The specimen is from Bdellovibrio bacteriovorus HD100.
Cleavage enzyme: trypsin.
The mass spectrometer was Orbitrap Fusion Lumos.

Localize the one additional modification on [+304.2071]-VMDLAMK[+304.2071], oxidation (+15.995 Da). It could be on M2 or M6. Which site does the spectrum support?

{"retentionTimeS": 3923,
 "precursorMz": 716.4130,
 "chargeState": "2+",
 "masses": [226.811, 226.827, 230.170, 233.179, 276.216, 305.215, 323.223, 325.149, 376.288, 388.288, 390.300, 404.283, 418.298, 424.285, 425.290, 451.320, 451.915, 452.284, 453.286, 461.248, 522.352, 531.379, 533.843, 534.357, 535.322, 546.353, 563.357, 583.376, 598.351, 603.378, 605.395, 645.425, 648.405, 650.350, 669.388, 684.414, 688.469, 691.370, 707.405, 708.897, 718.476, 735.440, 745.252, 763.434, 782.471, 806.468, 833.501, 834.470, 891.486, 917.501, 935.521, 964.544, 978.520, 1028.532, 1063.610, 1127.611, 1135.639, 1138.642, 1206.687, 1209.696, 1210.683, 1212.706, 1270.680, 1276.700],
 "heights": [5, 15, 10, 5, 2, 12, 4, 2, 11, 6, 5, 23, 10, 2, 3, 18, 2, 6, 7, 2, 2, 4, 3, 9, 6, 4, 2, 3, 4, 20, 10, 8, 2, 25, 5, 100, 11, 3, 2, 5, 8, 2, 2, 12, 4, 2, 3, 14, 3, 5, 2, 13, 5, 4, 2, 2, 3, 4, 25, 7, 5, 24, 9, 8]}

The assignment to M6 agrees with b3 at 650.350, b4 at 763.434 and b5 at 834.470, while the assignment to M2 does not. [+304.2071]-VMDLAM[+15.9949]K[+304.2071], with M6 as the site.

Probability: 99%
What each peak is:
451.320: y1
598.351: y2
669.388: y3
782.471: y4
1028.532: y6
404.283: b1
535.322: b2
650.350: b3
763.434: b4
834.470: b5
534.357: y2-CH4SO
605.395: y3-CH4SO
718.476: y4-CH4SO
833.501: y5-CH4SO
964.544: y6-CH4SO
917.501: b6-CH4SO
376.288: a1
735.440: a4
684.414: precursor-CH4SO²⁺
707.405: precursor-H2O²⁺
305.215: tag ion